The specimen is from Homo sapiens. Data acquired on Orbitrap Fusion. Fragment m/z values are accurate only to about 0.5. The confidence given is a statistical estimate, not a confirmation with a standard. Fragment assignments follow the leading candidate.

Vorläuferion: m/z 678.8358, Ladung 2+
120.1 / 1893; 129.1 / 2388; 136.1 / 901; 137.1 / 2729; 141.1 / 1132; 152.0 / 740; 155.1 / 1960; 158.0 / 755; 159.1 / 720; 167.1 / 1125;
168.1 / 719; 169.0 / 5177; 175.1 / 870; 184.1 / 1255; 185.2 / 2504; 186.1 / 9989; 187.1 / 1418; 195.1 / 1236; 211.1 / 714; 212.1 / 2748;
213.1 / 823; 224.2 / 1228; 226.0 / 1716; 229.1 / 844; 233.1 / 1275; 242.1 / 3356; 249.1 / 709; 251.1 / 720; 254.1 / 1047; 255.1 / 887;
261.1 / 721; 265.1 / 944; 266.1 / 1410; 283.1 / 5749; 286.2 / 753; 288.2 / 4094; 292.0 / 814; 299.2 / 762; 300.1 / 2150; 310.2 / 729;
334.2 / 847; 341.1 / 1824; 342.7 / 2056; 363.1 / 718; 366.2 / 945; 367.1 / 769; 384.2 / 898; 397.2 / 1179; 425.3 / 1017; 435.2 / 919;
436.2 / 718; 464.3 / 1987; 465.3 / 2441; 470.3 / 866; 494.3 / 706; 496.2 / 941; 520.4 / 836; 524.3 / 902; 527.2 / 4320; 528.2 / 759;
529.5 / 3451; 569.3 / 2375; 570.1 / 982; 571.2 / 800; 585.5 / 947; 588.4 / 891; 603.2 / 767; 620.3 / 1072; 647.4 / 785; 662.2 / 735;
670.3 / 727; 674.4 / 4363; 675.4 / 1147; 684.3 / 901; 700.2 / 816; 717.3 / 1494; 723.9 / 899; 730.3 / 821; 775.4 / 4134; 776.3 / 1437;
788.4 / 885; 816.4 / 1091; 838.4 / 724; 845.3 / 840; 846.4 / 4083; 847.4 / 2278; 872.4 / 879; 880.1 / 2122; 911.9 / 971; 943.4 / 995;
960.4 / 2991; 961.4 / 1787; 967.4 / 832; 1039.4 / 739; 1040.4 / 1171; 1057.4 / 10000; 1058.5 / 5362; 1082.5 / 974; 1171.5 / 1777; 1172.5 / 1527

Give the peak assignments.
155.1 (y1) | 242.1 (y2) | 341.1 (y3) | 470.3 (y4) | 527.2 (y5) | 674.4 (y6) | 775.4 (y7) | 846.4 (y8) | 960.4 (y9) | 1057.4 (y10) | 529.5 (y10^2) | 1171.5 (y11) | 186.1 (b2) | 300.1 (b3) | 397.2 (b4) | 137.1 (y1-H2O) | 943.4 (y9-NH3) | 1039.4 (y10-H2O) | 1040.4 (y10-NH3) | 169.0 (b2-NH3) | 283.1 (b3-NH3) | 494.3 (b5-NH3) | 158.0 (a2) | 120.1 (imm(F)) | 528.2 (y5 13C) | 675.4 (y6 13C) | 776.3 (y7 13C) | 847.4 (y8 13C) | 961.4 (y9 13C) | 1058.5 (y10 13C) | 1172.5 (y11 13C)

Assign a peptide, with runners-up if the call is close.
{"GQNPNATFGEVSK(+8)": "firm"}

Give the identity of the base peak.
m/z 1057.4 is due to y10, that is, the last 10 residues (PNATFGEVSK), charge 1+.

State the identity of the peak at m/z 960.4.
m/z 960.4 is identified as y9, representing the last 9 residues (NATFGEVSK), charge 1+.